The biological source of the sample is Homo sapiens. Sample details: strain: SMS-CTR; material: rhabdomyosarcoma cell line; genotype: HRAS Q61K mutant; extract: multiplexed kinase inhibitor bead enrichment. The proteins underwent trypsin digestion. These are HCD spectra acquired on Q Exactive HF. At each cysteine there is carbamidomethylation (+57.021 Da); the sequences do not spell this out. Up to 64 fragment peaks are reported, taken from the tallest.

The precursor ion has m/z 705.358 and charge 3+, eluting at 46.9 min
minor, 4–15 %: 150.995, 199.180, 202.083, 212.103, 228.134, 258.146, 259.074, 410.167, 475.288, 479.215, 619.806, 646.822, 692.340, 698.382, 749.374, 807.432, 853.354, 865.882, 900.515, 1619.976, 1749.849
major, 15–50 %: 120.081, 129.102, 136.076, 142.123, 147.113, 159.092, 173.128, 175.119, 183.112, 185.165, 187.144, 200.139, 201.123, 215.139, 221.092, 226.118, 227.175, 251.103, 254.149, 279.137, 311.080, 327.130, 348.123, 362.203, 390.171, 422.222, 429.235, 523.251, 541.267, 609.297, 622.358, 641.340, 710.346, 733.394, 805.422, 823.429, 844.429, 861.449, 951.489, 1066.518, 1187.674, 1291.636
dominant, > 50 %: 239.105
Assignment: LTGVDHSLPQDGSNAFISQK [near certain]
Modified residues: none
Molecular formula: C91H144N26O32
Monoisotopic mass: 2113.0440 Da
Backbone bonds with an ion: 10 of 19
From protein: Cyclin-T1 (CCNT1, O60563)
Location: 357-376
Observed mass: 2113.052 Da
Specificity: one end was not made by the enzyme
Residues the ladder does not order: L1-T2, G3-S7, P9-Q10, G12-S13, N14-A15, S18-Q19
Fragment matches: Imm-F (120.081), y1-18 (129.102), y1 (147.113), a2 (187.144), b2 (215.139), b3-18 (254.149), y2-17 (258.146), y3 (362.203), y4 (475.288), y5 (622.358), b7-18 (692.340), b7 (710.346), b8-18 (805.422), y7 (807.432), b8 (823.429), y9 (951.489), y10 (1066.518), y12 (1291.636)